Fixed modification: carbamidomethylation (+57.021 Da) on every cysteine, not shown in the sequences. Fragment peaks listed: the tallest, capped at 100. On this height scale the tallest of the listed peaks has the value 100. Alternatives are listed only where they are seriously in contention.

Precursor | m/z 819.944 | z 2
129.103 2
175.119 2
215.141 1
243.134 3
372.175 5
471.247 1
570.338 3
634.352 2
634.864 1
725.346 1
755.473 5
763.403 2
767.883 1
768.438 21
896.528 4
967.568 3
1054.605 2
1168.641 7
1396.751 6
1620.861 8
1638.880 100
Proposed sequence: LEEVNSAKPTPALNR, probability 99%
Elemental formula: C70H119N21O24; Calculated monoisotopic mass: 1637.8737 Da; Explained intensity: 91%; Backbone bonds with an ion: 10 of 14; Order not shown by the fragments: P9-T10, P11-N14
Peak assignments: 1638.880 precursor, 768.438 y7, 1168.641 y11, 1396.751 y13, 372.175 b3, 896.528 y8, 243.134 b2, 967.568 y9, 570.338 y5, 175.119 y1, 1054.605 y10, 634.352 y12++, 763.403 y14++, 471.247 b4, 215.141 a2, 725.346 b7-H2O

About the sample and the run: The material is from Arabidopsis thaliana. Experimental condition: strain: Col-0; material: root; treatment: biotin 150 µM, 1 h; extract: streptavidin pull-down of biotinylated proteins. Peptides were produced with trypsin as the protease. MS/MS acquired on Q Exactive HF. The peak lists were processed by MaxQuant, which moves fragments of known charge to their 1+ m/z.